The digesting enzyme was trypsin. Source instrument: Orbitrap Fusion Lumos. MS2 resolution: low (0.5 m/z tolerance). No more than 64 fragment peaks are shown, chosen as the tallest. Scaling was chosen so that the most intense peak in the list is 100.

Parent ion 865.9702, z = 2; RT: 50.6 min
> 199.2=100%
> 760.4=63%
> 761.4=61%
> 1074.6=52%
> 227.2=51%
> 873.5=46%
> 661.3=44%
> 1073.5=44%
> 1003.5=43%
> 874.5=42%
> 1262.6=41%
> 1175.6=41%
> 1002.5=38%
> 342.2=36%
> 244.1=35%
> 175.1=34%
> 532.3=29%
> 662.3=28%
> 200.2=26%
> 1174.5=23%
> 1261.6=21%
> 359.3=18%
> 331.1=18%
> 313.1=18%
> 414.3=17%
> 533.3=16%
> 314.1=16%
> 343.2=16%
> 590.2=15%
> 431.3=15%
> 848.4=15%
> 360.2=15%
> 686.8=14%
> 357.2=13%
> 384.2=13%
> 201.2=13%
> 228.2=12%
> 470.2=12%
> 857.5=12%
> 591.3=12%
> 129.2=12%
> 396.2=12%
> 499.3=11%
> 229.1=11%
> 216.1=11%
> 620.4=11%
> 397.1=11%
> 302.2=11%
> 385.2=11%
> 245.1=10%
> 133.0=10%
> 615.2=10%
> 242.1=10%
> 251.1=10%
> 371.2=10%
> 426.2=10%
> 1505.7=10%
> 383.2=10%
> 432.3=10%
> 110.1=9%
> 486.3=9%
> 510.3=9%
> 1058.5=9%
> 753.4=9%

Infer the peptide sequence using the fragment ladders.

The precursor's neutral mass is 1729.926 Da, given m/z 865.9702 and charge 2+.

The y series is read from the C-terminus and starts from water plus a proton (19.018):
y1 175.1: +156.1 = R
y2 360.2: +185.1 = K(+57.02)
y3 431.3: +71.1 = A
y4 532.3: +101.0 = T
y5 661.3: +129.0 = E
y6 760.4: +99.1 = V
y7 873.5: +113.1 = L/I
y8 1002.5: +129.0 = E
y9 1073.5: +71.0 = A
y10 1174.5: +101.0 = T
y11 1261.6: +87.1 = S
Last y ion to whole peptide (MH+): 469.3 = a stretch that the mass alone does not identify

b ladder (N-terminus first), start = proton (1.007):
b2 227.2: +226.2 = tentatively E + P, or L/I + L/I, order unknown
b3 342.2: +115.0 = D
b4 470.2: +128.0 = K/Q

Sequence with mass gaps: [226.2 Da]D(K/Q)STAELVETAK[+57.0215]R. Read L as L or I.

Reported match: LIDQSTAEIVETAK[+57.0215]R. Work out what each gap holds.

226.2 = LI (calculated 226.168)
Calculated mass 1729.921 Da; observed 1729.926 Da.

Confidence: 0.90
Explained peaks:
- a2, 199.2
- y6, 760.4
- b2, 227.2
- y7, 873.5
- y5, 661.3
- y9, 1073.5
- y8, 1002.5
- b3, 342.2
- y1, 175.1
- y4, 532.3
- y10, 1174.5
- y11, 1261.6
- y3-NH3, 414.3
- y3, 431.3
- y2, 360.2
- b4, 470.2